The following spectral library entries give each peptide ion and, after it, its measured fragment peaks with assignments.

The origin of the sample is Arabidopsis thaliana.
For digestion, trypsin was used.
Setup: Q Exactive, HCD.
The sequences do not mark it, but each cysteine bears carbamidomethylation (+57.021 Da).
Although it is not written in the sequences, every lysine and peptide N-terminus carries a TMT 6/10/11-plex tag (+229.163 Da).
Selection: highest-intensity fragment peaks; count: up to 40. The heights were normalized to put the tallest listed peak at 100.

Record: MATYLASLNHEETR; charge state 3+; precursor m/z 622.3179
110.07 32 Imm-H
136.08 100 Imm-Y
173.46 44
175.12 26 y1
230.17 54 tag ion
248.18 41
276.17 29 y2
376.27 65
405.21 18 y3
463.31 94
533.30 53 b3
534.24 20
535.23 15
544.82 16
576.39 17
600.32 16
616.65 16 precursor-NH3^3
648.31 22
649.31 23
666.32 17
668.35 15
671.31 29 y5
678.35 13 b4-H2O
691.41 15
692.43 17
696.36 100 b4
761.39 17
762.40 22
779.40 15
780.40 21
785.35 46 y6
807.46 19
809.44 44 b5
880.48 20 b6
898.44 16 y7
949.50 17 b7-H2O
967.51 18 b7
968.49 18
985.47 37 y8
1056.51 34 y9
Confidence: 0.99

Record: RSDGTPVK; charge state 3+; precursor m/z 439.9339
158.09 4
169.13 6
175.12 12
230.17 17 tag ion
258.68 11
286.70 8 y3^2
294.67 36 b3^2
323.18 5 b4^2
345.23 4
351.69 4
359.71 17
373.70 6 b5^2
376.28 34 y1
400.22 6
408.25 25
408.74 100
419.24 5
425.26 10
433.93 5 precursor-H2O^3
446.25 4
472.29 6
475.34 21 y2
529.28 11
571.31 6 b3-NH3
572.40 31 y3
580.33 7
580.84 16
588.34 6
593.28 5
628.32 10 b4-NH3
642.37 5
658.36 6
659.36 7
685.34 6
701.38 6
718.41 6
728.39 4 b5-H2O
729.37 8 b5-NH3
730.48 7
914.53 4
Confidence: 0.99

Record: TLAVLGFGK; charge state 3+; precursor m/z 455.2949
103.05 1
120.08 23 Imm-F
143.12 1 internal AV-CO
171.11 2 internal AV
173.45 2
177.10 16 internal GF-CO
205.10 3 internal GF
230.17 12 tag ion
290.69 3 y3^2
303.22 2 a1
331.22 9 b1
376.28 11 y1
416.31 4 a2
426.29 1 b2-H2O
432.29 4
433.30 84 y2
433.36 1
433.39 1
443.31 2
444.30 24 b2
487.34 8 a3
514.34 4
515.34 100 b3
515.41 1
515.47 1
580.37 18 y3
586.41 10 a4
602.34 1
613.41 4
614.41 81 b4
636.38 2
637.39 48 y4
699.50 1 a5
727.49 10 b5
750.47 5 y5
784.51 14 b6
Confidence: 0.99